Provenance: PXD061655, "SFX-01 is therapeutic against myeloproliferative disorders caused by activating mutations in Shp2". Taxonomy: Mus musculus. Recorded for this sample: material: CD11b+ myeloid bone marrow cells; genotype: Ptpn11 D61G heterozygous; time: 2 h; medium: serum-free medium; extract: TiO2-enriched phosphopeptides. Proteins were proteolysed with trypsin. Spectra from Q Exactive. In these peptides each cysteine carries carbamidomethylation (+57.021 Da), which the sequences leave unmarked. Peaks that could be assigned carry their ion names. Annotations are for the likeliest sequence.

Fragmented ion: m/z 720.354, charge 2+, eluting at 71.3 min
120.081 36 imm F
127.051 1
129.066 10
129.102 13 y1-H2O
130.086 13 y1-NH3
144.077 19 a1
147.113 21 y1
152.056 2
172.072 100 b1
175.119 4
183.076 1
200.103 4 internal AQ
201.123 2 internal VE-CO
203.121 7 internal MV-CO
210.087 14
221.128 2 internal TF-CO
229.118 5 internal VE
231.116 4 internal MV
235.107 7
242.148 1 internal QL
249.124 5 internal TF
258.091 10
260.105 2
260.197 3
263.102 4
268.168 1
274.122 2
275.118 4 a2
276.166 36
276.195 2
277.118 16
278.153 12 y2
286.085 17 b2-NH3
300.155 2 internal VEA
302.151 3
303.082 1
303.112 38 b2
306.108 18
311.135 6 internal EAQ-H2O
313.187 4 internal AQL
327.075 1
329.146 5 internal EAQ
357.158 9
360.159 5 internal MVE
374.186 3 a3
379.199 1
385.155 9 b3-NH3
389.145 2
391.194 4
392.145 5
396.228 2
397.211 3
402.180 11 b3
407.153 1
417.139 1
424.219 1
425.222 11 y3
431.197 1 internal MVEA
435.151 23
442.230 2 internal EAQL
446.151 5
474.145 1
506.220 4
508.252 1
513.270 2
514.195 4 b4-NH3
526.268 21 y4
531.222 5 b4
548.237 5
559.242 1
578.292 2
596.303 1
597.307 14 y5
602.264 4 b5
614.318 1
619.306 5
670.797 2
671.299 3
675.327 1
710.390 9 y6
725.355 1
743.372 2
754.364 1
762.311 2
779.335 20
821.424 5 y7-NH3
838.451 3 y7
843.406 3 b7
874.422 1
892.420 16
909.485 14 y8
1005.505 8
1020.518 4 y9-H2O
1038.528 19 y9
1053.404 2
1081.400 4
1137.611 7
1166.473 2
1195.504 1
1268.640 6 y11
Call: [Carbamyl]-QMVEAQLATFMK [90%]
Formula: C62H102N16O19S2
Monoisotopic mass: 1438.6949 Da
Bond coverage: 11 of 11
From protein: Protein S100-A9 (S100a9, P31725)
Protein's organism: Mus musculus
Order taken from the database: none